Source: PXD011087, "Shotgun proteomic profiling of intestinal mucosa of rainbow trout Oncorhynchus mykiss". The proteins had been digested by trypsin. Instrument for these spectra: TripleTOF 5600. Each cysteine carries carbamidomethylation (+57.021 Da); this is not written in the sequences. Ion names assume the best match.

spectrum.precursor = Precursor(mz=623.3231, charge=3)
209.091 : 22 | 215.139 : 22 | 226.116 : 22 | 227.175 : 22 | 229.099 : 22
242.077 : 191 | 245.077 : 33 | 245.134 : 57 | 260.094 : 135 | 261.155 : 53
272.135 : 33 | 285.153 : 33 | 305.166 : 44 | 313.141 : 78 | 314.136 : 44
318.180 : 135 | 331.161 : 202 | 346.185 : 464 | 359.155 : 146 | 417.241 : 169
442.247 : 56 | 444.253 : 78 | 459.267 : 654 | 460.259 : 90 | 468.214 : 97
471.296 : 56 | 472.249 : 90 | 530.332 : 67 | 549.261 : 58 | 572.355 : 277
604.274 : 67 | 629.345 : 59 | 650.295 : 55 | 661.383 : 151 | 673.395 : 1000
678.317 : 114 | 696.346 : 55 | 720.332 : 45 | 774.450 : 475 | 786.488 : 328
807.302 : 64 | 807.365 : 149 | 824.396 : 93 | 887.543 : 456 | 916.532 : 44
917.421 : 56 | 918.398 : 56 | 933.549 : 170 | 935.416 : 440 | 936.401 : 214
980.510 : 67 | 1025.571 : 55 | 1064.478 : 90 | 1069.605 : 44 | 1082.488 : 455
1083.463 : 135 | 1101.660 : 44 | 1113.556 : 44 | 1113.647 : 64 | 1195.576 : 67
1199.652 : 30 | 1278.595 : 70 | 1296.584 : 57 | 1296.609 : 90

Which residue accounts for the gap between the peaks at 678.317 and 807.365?
Delta = 129.048; match: glutamate (E) (residue mass 129.043).

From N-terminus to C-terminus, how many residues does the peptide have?
Peptide length = 16 residues.

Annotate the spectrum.
215.139	IT internal
227.175	IL internal
245.077	DE internal
272.135	y2-NH3
346.185	y3
442.247	y4-NH3
459.267	y4
468.214	b8++
549.261	b5
572.355	y5
673.395	y6
678.317	b6
696.346	b12-H2O++
786.488	y7
807.365	b7
916.532	y8-NH3
917.421	b8-H2O
918.398	b8-NH3
933.549	y8
935.416	b8
1064.478	b9-H2O
1082.488	b9
1195.576	b10
1278.595	b11-H2O
1296.609	b11

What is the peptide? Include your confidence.
KFGTDEEQFITILGNR (confidence 99%)

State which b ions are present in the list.
b5, b6, b7, b8, b9, b10 and b11.

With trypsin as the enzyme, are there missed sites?
1 found, after K1.

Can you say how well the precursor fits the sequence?
The theoretical value, m/z 623.3231, yields a relative error of -0.1 ppm.

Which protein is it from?
Annexin (A0A8K9X3B4), residues 160 to 175 (other genes whose proteins hold it: 3).